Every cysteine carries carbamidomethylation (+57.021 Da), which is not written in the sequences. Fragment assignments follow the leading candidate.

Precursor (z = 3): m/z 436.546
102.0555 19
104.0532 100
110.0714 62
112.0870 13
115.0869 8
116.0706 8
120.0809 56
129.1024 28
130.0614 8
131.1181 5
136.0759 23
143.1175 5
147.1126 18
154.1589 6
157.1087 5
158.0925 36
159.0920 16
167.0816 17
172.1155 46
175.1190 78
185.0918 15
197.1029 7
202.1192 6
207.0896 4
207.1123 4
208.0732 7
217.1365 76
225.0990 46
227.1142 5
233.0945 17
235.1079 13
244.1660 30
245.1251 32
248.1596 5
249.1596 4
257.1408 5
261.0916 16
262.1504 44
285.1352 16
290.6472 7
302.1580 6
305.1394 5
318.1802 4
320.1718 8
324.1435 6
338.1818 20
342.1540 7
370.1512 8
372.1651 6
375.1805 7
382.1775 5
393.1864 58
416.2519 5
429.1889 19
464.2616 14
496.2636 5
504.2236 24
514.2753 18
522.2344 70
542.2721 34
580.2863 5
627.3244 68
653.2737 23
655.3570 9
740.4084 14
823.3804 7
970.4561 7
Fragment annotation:
  102.0555 E immonium
  104.0532 M immonium
  110.0714 H immonium
  112.0870 R-NH3 immonium
  120.0809 F immonium
  157.1087 y_1-H2O
  158.0925 y_1-NH3
  175.1190 y_1
  197.1029 internal-SH-CO
  207.0896 internal-SH-H2O
  225.0990 internal-SH
  233.0945 internal-ME-CO
  245.1251 y_2-NH3
  257.1408 internal-HF-CO
  261.0916 internal-ME
  262.1504 y_2
  285.1352 internal-HF
  318.1802 internal-FGL
  320.1718 b_3-H2O
  338.1818 b_3
  342.1540 internal-HFG
  372.1651 internal-SHF
  375.1805 y_3-H2O
  429.1889 internal-SHFG
  504.2236 y_4-H2O
  514.2753 a_5
  522.2344 y_4
  542.2721 b_5
  653.2737 y_5
  655.3570 b_6
  823.3804 y_7
  970.4561 y_8
ID: ISHFGLMEMSR [99%]
Modified residues: none
Elemental formula: C56H90N16O16S2
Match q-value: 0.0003
Neutral mass: 1306.616 Da
Residues whose order the peaks leave open: I1-H3, E8-M9

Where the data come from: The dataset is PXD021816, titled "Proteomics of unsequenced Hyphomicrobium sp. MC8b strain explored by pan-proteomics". Sample species: Hyphomicrobium sp. MC8b. The sample: strain: MC8b; material: cells; medium: mineral minimal medium; time: exponential phase; genome: PRJEB40967. Protein cleavage by trypsin. Measured on Q Exactive HF.